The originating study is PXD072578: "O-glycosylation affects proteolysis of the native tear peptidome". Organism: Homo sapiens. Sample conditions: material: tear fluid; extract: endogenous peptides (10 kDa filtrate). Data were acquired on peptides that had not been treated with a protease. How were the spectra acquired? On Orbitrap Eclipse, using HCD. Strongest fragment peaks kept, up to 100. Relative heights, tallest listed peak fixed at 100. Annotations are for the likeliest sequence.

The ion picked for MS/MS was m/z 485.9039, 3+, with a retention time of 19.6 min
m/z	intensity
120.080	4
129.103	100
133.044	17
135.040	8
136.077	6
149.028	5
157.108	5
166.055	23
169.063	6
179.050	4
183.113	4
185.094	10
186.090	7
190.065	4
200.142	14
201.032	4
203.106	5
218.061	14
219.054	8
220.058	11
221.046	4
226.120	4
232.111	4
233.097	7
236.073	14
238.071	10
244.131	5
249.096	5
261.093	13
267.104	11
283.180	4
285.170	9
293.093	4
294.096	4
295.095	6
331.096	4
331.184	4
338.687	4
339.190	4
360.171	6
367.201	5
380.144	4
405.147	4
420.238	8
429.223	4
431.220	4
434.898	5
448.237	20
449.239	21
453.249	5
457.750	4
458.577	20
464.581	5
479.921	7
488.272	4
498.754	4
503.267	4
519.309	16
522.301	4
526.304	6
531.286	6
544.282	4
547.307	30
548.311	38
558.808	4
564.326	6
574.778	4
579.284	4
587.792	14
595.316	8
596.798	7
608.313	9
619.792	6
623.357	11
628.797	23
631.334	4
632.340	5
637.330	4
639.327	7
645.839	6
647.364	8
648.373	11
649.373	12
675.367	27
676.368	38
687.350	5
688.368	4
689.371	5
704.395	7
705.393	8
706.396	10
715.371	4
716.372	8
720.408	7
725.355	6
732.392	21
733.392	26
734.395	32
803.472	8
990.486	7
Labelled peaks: 166.055 -> y1 +M[Oxidation], 267.104 -> y2 +T, 498.754 -> y8^2+, 628.797 -> y10^2+ +ME, 200.142 -> b2 +AK, 331.184 -> b3 +M, 595.316 -> b10^2+, 645.839 -> b11^2+ +T, 203.106 -> y2-64, 249.096 -> y2-18, 596.798 -> y10-64^2+, 619.792 -> y10-18^2+, 183.113 -> b2-17, 637.330 -> b11-17^2+, 464.581 -> p-64^3+, 133.044 -> imm C(cam)
Top hit: AKMEVKKC[Carbamidomethyl]VDTM[Oxidation]
P(correct): 90%
Other candidates: none
Mods: carbamidomethylation on C8 and oxidation on M12
Chemical formula: C59H106N16O20S3
Bonds covered: 5 of 11
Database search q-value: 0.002
From protein: Secretoglobin family 1D member 1 (SCGB1D1, O95968)
Protein positions: 58-69
Taxon: Homo sapiens
Residues whose order the peaks leave open: A1-K2, V5-D10